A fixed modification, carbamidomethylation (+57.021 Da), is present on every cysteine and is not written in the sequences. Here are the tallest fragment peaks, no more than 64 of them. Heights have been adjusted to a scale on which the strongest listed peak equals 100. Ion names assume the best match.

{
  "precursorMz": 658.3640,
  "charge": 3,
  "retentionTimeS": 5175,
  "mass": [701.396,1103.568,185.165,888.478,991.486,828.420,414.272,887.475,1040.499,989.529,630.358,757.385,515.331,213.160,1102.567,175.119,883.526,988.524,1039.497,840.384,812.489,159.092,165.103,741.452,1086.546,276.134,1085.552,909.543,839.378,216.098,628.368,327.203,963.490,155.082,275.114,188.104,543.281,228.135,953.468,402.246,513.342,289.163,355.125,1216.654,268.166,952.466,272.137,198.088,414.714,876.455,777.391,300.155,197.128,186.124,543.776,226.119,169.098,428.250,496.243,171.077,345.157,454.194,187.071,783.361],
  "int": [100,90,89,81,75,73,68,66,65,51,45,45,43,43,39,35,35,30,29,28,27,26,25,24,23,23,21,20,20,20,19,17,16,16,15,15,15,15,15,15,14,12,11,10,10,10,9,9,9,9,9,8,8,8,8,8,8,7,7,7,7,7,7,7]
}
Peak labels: 414.272: y4, 513.342: y5 +V, 628.368: y6 +D, 741.452: y7 +L, 812.489: y8 +A, 883.526: y9 +A, 272.137: b2 +DR, 757.385: b7, 828.420: b8 +A, 414.714: b8^2, 991.486: b9 +Y, 496.243: b9^2, 963.490: a9, 268.166: internal-PGI, 300.155: internal-ALD
Peptide call: DRVVTADAYVAALDVPGIK
Probability: 0.99
Could also be: none
PTMs: none
Chemical formula: C88H145N23O28
Theoretical neutral mass: 1972.0629 Da
Mass error: +3.7 ppm
Explained intensity: 26%
Bonds covered: 10 of 18
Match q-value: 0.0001
Protein: Zeta-carotene desaturase (CHLRE_07g314150v5, A8I647)
Stretches of unproven order: D1-R2, V3-D7, P16-K19
Looks chimeric with: VLNTWADIINR/2 at m/z 657.86, with 175.119: y1, 213.160: b2, 289.163: y2, 327.203: b3, 402.246: y3, 428.250: b4, 515.331: y4, 630.358: y5, 701.396: y6, 887.475: y7, 988.524: y8, 1102.567: y9

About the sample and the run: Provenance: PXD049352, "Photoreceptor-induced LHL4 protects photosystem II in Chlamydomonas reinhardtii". Derived from Chlamydomonas reinhardtii. Proteins were digested with trypsin. Tandem mass spectra were obtained on Orbitrap Exploris 480.